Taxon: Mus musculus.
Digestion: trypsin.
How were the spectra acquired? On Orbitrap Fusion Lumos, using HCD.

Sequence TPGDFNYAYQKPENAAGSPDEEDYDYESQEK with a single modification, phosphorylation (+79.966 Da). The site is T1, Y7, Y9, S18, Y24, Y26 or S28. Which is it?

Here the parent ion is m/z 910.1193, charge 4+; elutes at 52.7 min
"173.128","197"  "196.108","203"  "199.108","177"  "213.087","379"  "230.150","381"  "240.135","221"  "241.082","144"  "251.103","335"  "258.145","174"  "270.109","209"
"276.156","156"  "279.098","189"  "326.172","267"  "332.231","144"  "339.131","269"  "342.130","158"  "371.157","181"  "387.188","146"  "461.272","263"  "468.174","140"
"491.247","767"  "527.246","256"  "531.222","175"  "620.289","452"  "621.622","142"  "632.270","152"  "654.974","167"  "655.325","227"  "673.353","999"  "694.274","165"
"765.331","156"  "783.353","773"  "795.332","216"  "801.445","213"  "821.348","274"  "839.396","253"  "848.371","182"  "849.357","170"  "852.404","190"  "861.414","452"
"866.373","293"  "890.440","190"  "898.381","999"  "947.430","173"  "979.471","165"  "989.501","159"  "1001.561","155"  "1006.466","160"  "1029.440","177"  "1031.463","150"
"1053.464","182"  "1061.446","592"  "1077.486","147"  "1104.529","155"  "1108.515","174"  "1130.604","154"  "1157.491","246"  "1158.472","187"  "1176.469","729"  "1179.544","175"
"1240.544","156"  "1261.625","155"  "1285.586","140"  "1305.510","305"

The evidence from y8 at 1061.446, y9 at 1176.469 and y10 at 1305.510 fits S18 and not Y24. The fragment evidence, y6 at 783.353, y7 at 898.381 and y9 at 1176.469, agrees with S18 but not with Y26. The assignment to S18 agrees with b9 at 1029.440, b10 at 1157.491 and b11 at 1285.586, while the assignment to Y9 does not. Site assignment: S18 (TPGDFNYAYQKPENAAGS[Phospho]PDEEDYDYESQEK).

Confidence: 0.99
Ion assignments:
ion	m/z
y7	898.38
y6	783.35
y4	491.25
y9	1176.47
y8	1061.45
y5	620.29
internal PD	213.09
internal DY-CO	251.10
y10	1305.51
b8	866.37
b10	1157.49
b7	795.33
internal PGD	270.11
internal DY	279.10
b20-H3PO4++	1053.46
b4	371.16
b2	199.11
b9	1029.44
y8++	531.22
y2-H2O	258.15
b18-H3PO4++	947.43
internal PDE	342.13
y2	276.16
b6	632.27
y3-NH3	387.19
b11	1285.59